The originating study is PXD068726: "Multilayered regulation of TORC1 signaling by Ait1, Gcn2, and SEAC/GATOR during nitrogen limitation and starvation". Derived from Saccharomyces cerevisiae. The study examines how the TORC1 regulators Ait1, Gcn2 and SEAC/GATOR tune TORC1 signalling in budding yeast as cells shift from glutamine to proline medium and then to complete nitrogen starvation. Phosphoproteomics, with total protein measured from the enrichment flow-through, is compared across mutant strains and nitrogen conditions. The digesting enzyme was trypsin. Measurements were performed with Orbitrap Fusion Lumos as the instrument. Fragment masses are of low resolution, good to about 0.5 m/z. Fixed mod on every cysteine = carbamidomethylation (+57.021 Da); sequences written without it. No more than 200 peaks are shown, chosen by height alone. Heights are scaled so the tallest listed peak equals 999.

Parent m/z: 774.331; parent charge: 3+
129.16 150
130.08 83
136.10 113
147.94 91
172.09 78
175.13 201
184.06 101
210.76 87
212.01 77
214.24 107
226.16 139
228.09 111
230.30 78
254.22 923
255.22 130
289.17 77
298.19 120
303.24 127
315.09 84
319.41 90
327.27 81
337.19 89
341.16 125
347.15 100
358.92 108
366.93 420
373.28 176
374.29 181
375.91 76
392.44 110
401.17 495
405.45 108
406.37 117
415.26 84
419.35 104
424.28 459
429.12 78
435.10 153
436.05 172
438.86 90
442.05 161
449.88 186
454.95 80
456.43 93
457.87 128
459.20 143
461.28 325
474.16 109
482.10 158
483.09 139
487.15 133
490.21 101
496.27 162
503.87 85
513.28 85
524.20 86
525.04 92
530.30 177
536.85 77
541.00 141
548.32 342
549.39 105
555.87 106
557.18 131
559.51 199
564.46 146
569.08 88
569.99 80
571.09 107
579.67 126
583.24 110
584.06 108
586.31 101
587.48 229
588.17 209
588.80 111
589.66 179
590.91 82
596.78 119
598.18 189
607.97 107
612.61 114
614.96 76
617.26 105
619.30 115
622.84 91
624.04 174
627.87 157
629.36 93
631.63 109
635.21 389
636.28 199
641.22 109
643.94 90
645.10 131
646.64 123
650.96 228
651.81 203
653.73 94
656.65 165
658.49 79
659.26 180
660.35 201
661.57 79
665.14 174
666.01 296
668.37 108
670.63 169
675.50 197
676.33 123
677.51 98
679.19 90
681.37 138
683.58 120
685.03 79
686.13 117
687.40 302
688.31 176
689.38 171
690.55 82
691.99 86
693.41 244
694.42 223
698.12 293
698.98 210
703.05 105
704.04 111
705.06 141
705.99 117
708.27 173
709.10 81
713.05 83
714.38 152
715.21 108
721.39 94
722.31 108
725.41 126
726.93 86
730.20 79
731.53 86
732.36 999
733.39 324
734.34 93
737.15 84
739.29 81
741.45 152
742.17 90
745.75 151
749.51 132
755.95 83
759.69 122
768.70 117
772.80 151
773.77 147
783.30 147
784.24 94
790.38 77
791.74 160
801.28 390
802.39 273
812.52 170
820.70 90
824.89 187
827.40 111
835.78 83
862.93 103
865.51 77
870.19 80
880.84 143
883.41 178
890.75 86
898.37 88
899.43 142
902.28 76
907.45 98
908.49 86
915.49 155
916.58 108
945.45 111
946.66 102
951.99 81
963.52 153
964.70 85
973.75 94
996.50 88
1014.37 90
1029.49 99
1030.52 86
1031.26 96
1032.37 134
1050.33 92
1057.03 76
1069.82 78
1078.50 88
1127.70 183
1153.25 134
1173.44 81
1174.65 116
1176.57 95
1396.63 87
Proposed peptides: {"RPTS[+79.9663]PSISGSGSGGNS[+79.9663]PSSSAGAR": "40%", "RPT[+79.9663]SPSISGSGSGGNS[+79.9663]PSSSAGAR": "15%", "RPTS[+79.9663]PS[+79.9663]ISGSGSGGNSPSSSAGAR": "15%", "RPT[+79.9663]SPS[+79.9663]ISGSGSGGNSPSSSAGAR": "5%", "anything else": "25%"}
These differ only in where the modification sits.
Neutral mass: 2319.971 Da
Explained peaks, assuming the first: 732.36 is y8, 254.22 is b2, 401.17 is y9-H3PO4++ or b7-H2O++, 424.28 is b4-H3PO4, 366.93 is y8++, 801.28 is y9-H3PO4 or b7-H2O, 635.21 is y7, 548.32 is y6, 461.28 is y5, 733.39 is y8 13C, 175.13 is y1, 374.29 is y4, 530.30 is y6-H2O, 708.27 is y16++, 915.49 is y10-H3PO4, 963.52 is b9, 714.38 is y8-H2O, 129.16 is a1, 564.46 is y12++, 899.43 is y9, 226.16 is a2, 303.24 is y3, 619.30 is b5, 945.45 is b9-H2O, 916.58 is y10-H3PO4 13C, 607.97 is y13++, 549.39 is y6 13C, 1029.49 is y12-H3PO4 or b22-H2O++, 721.39 is b7-H3PO4, 337.19 is b3-H2O, 964.70 is b9 13C, 327.27 is a3, 865.51 is b9-H3PO4